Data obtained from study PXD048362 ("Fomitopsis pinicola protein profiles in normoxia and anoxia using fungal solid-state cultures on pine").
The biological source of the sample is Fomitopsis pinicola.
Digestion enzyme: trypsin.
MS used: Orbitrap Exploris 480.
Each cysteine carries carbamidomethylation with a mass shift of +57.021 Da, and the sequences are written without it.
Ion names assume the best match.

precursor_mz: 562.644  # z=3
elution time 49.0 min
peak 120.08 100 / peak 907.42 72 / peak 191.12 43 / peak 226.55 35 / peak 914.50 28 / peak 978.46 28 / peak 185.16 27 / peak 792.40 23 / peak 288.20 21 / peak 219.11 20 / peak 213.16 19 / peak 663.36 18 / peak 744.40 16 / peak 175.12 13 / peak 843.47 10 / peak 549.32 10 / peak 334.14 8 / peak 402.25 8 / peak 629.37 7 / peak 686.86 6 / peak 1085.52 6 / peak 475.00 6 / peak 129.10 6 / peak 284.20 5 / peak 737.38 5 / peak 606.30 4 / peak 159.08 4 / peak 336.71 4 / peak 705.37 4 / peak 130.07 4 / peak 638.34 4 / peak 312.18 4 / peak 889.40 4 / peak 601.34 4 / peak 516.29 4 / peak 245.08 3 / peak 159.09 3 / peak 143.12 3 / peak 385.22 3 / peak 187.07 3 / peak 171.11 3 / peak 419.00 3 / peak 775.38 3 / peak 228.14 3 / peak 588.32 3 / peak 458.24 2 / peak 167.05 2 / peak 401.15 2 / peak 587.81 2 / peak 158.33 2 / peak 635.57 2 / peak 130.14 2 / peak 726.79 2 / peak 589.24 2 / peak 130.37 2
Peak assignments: y1 (175.12), a2 (185.16), b2 (213.16), y2 (288.20), y5++ (336.71), y3-H2O (385.22), y12+++ (458.24), y10++ (587.81), y10++ M+1 (588.32), y11++ (638.34), y12++ (686.86), y13++ (737.38)
Peptide: LVTPTSSNVDLRDIR
ID confidence: 99%
PTMs: none
Elemental formula: C71H124N22O25
Theoretical neutral mass: 1684.9108 Da
Precursor neutral mass: 1684.910 Da
Likely co-fragmented peptide: FADENFNLR, 2+, precursor 563.27. Ions: b2 (219.11), b3 (334.14), y3 (402.25), y4 (549.32), y5 (663.36), y6 (792.40), y7 (907.42), y8 (978.46)